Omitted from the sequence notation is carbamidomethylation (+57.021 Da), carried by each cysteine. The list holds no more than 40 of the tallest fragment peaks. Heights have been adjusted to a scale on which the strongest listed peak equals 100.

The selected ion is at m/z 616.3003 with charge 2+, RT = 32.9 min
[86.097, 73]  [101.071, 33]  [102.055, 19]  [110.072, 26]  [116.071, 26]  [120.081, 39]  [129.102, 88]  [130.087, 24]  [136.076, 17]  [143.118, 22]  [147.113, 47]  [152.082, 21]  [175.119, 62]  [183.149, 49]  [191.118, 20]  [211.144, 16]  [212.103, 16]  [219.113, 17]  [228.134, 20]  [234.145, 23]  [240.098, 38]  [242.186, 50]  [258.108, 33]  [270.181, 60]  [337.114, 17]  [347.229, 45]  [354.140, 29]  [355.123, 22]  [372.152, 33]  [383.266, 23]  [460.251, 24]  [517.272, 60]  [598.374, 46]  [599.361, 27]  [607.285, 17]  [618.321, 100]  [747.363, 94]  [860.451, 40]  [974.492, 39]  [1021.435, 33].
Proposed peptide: (ac)-TNNLETGPSTR [0.80] or something unlisted [0.20]
Precursor neutral mass: 1230.586 Da
Assignments: 86.097 imm. L/I, 102.055 imm. E, 116.071 a1, 175.119 y1, 228.134 NL internal, 240.098 b2-H2O, 258.108 b2, 354.140 b3-H2O, 355.123 b3-NH3, 372.152 b3, 460.251 y4, 517.272 y5, 618.321 y6, 747.363 y7, 860.451 y8, 974.492 y9

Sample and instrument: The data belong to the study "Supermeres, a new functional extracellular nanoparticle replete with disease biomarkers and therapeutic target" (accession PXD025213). Species: Homo sapiens. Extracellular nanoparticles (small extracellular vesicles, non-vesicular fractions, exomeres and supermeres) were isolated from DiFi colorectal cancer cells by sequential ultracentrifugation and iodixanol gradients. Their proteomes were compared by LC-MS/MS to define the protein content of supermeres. Protein cleavage by trypsin. Instrument: Q Exactive Plus; fragmentation: HCD.